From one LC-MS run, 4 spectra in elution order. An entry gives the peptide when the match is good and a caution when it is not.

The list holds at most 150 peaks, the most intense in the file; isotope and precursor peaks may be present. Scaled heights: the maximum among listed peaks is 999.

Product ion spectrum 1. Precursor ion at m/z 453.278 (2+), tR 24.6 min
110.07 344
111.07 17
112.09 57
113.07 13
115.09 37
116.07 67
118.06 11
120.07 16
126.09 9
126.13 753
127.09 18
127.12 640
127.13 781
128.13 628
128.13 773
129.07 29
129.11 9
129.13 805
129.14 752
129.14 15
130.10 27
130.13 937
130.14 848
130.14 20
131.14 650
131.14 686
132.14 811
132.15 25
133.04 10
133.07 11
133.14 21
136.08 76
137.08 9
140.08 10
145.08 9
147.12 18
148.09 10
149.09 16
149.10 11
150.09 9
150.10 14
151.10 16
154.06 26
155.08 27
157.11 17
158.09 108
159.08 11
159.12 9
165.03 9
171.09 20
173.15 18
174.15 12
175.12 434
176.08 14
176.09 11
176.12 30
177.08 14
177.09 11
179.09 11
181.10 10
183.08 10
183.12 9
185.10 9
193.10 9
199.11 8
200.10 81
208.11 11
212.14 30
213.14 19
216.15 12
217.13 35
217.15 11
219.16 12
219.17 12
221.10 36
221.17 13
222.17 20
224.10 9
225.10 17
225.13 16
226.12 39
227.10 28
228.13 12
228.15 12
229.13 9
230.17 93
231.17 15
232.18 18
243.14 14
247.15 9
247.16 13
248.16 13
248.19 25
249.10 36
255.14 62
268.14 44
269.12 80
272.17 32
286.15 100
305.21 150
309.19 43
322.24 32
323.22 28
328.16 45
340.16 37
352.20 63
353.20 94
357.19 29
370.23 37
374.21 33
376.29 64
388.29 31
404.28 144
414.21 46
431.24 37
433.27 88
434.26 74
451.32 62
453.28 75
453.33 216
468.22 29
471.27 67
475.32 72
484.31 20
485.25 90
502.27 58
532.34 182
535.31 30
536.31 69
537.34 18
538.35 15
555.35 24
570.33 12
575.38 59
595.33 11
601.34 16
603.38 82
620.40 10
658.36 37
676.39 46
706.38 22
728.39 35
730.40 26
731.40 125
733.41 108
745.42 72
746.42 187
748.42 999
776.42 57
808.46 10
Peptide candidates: no peptide assigned

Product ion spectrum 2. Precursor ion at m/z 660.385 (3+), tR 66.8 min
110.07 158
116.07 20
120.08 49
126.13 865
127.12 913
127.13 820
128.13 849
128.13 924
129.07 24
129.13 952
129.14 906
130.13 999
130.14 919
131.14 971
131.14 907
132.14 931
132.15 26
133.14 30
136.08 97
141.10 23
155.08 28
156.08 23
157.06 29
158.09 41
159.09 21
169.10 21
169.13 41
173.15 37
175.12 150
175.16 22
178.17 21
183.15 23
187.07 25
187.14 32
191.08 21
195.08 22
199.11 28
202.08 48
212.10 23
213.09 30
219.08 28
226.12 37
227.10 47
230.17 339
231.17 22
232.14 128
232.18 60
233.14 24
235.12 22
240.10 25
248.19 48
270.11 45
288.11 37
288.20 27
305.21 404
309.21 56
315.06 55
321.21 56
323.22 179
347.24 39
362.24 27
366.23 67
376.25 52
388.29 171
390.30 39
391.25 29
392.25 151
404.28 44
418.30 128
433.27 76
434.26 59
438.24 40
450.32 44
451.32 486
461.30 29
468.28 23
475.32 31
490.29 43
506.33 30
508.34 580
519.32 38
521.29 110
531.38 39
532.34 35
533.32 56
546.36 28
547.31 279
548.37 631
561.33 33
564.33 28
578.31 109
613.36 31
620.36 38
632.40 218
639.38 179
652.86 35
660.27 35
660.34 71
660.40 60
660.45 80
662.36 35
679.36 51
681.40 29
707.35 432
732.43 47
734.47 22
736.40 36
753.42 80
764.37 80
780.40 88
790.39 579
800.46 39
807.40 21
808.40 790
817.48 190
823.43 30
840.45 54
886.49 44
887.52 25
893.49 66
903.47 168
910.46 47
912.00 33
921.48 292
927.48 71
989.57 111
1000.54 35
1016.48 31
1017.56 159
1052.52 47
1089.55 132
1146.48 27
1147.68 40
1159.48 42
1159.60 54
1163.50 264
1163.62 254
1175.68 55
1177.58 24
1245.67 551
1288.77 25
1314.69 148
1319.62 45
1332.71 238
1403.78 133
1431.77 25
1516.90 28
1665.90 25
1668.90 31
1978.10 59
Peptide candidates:
#1 [TMTpro]-RLQDAELDSVPK[TMTpro] (confidence 0.80)
#2 none of these (confidence 0.20)
Identified fragments:
126.13,reporter
127.12,reporter
127.13,reporter
128.13,reporter
128.13,reporter
129.13,reporter
129.14,reporter
130.13,reporter
130.14,reporter
131.14,reporter
131.14,reporter
132.14,reporter
132.15,reporter
133.14,reporter
305.21,intact tag
451.32,y1
548.37,y2
734.47,y4
800.46,b4-NH3
817.48,b4
989.57,a6
1000.54,b6-NH3
1017.56,b6
1245.67,b8
1314.69,b9-H2O
1332.71,b9
1403.78,a10
1431.77,b10
Likely co-fragmented peptide: [TMTpro]-SEGETIMSSNMGK[TMTpro] [z=3] - y2 508.34, b2 521.29, b3 578.31, y3 639.38, b4 707.35, y4 753.42, b5 808.40, y5 840.45, b6 921.48, y6 927.48, b7 1052.52

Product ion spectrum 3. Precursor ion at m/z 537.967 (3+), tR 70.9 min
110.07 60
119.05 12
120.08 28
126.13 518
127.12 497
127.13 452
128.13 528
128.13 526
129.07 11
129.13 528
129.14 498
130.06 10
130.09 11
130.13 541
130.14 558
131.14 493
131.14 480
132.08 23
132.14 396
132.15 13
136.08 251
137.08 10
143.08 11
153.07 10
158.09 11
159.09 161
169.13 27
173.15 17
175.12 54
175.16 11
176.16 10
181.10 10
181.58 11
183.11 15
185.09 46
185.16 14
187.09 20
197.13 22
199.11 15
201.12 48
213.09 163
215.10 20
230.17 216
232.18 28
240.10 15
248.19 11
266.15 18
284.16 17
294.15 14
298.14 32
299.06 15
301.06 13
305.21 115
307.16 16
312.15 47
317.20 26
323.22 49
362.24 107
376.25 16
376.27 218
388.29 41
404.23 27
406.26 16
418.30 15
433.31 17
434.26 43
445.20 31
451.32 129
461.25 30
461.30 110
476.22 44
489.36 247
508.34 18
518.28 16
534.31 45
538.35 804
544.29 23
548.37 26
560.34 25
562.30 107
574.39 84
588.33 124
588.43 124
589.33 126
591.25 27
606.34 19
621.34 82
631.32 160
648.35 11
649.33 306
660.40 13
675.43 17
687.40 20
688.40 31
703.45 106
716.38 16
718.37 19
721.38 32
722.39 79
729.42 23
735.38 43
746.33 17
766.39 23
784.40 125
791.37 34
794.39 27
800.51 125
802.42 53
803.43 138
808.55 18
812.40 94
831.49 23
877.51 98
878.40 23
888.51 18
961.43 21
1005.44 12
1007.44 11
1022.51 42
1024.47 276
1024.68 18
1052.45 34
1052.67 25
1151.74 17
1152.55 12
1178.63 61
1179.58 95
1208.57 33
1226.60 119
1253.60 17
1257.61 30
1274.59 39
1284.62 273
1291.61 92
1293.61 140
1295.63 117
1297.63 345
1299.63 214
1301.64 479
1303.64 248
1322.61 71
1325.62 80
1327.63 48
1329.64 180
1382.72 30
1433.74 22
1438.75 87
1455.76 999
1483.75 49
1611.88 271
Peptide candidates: unidentified

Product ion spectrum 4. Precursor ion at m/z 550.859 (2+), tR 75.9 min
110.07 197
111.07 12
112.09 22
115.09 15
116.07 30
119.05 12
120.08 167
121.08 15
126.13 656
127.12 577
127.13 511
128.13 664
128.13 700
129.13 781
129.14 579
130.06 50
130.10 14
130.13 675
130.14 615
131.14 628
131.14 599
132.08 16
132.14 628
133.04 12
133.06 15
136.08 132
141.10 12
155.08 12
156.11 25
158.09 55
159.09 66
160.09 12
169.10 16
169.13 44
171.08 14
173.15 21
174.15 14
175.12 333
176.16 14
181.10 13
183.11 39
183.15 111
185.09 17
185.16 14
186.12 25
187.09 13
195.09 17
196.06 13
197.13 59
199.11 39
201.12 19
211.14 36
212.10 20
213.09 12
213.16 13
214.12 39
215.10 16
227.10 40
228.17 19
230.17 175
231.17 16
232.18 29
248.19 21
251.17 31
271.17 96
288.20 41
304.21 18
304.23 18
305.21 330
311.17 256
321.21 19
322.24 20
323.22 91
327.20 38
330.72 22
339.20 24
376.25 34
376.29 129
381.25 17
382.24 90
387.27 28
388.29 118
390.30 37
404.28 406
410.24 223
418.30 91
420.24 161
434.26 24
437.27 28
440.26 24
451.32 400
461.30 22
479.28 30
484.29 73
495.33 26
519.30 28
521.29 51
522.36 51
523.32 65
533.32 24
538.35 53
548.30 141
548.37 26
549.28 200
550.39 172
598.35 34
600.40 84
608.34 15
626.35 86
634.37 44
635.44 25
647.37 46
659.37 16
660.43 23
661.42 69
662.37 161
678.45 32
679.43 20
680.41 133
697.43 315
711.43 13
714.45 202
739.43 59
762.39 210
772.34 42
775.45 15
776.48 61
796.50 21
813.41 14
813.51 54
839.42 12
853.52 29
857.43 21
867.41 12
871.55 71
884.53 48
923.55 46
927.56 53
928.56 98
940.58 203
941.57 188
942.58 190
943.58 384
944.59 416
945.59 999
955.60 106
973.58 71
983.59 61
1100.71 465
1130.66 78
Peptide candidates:
#1 [TMTpro]-VPVNVLR (confidence 0.55)
#2 none of these (confidence 0.45)
Identified fragments:
112.09,R-NH3 immonium
126.13,reporter
127.12,reporter
127.13,reporter
128.13,reporter
128.13,reporter
129.13,reporter
129.14,reporter
130.13,reporter
130.14,reporter
131.14,reporter
131.14,reporter
132.14,reporter
158.09,y1-NH3
175.12,y1
271.17,y2-NH3
288.20,y2
305.21,intact tag
376.29,a1
387.27,y3
404.28,b1
484.29,y4-NH3
600.40,b3
680.41,y6-NH3
697.43,y6
714.45,b4
813.51,b5
1100.71,precursor

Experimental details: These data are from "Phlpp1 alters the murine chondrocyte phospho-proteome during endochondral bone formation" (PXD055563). The sample analysed here came from Mus musculus. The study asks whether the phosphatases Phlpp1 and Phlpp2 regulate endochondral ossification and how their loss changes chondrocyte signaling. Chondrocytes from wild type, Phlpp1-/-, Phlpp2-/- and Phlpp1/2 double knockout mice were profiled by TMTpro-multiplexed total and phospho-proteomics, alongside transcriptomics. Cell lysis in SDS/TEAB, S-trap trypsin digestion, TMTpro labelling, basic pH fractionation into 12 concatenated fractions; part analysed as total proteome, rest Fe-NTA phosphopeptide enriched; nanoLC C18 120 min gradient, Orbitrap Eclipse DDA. Proteins were cut into peptides with trypsin.